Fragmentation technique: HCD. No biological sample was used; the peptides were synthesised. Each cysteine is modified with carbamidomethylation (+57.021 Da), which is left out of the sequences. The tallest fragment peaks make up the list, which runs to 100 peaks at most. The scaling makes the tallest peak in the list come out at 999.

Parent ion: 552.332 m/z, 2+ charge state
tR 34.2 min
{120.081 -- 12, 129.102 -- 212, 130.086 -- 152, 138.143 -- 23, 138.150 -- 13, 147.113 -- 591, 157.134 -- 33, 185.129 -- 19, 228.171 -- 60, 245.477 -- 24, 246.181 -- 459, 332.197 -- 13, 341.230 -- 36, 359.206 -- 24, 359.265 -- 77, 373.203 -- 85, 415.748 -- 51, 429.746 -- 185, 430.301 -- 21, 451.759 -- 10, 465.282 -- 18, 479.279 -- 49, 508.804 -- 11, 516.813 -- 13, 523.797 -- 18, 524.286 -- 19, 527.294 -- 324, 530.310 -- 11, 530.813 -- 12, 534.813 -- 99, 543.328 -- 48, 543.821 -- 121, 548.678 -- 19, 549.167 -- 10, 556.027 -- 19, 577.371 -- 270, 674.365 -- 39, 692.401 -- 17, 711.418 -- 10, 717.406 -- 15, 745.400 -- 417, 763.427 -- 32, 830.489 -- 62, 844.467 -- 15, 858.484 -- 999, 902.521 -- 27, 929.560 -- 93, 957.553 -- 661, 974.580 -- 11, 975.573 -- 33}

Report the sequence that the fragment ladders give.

For the precursor at m/z 552.332 in charge state 2+, the neutral mass is 1102.649 Da.

With water plus a proton (19.018) as the starting point, the y ladder from the C-terminus reads:
y1 147.113: +128.095 = K
y2 246.181: +99.068 = V
y3 359.265: +113.084 = L/I
y4 430.301: +71.036 = A
y5 577.371: +147.070 = F
y6 692.401: +115.030 = D
Gap from the last y ion to MH+: 411.26 = a stretch that the mass alone does not identify

b ladder, starting at 1.007 for a proton, read from the N-terminus:
b2 185.129: +184.122 = a gap (could be A + L/I, in either order)
b3 341.230: +156.101 = R
b ion 527.294: +186.064 = a gap (could be W, or A + D, or E + G, in either order)
b ion 674.365: +147.071 = F
b ion 745.400: +71.035 = A
b ion 858.484: +113.084 = L/I
b ion 957.553: +99.069 = V
Difference between MH+ less water and the last b ion: 128.09 = K

From b 341.230, y 692.401 and the neutral mass: 71.03 = A

These singly charged ions give only part of the sequence: (184.122 Da)RADFALVK. I and L are not distinguished.

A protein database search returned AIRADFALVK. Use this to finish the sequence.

AI weighs 184.121, for the gap of 184.122.
Its calculated mass is 1102.650 Da, and the precursor gives 1102.649.

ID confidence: confident
Peak labels: {"y1": 147.113, "y2": 246.181, "y3": 359.265, "y4": 430.301, "y5": 577.371, "y6": 692.401, "y9++": 516.813, "b2": 185.129, "b3": 341.230, "b5": 527.294, "b6": 674.365, "b7": 745.400, "b7++": 373.203, "b8": 858.484, "b8++": 429.746, "b9": 957.553, "b9++": 479.279, "y1-H2O": 129.102, "y1-NH3": 130.086, "y2-H2O": 228.171, "y8-NH3++": 451.759, "a2": 157.134, "a7": 717.406, "a8": 830.489, "a9": 929.560, "p-H2O++": 543.328, "p-NH3++": 543.821, "internal-FAL": 332.197, "F immonium": 120.081}